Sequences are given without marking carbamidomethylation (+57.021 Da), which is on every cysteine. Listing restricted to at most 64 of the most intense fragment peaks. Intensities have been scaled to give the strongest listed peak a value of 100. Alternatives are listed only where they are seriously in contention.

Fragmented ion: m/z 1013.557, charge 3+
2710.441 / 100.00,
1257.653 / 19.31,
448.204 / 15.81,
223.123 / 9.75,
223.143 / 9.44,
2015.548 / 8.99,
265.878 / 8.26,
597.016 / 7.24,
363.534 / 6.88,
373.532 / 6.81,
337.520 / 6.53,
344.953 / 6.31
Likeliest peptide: TVKPVFNLNDDIIRGVLAGINELVGEDK
How sure: 0.60
Also possible: none in contention
Measured neutral mass: 3037.649 Da
Fragment matches: 2710.441 is y25; 1257.653 is y12; 448.204 is y4

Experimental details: Source species: Nitrososphaera viennensis EN76. Sample conditions: strain: EN76; material: cells; treatment: copper limitation (TETA chelator); time: 13 days; extract: TRIzol protein extract. The digesting enzyme was trypsin. Acquisition instrument: Q Exactive Plus. The peak lists were processed by MaxQuant, which moves fragments of known charge to their 1+ m/z.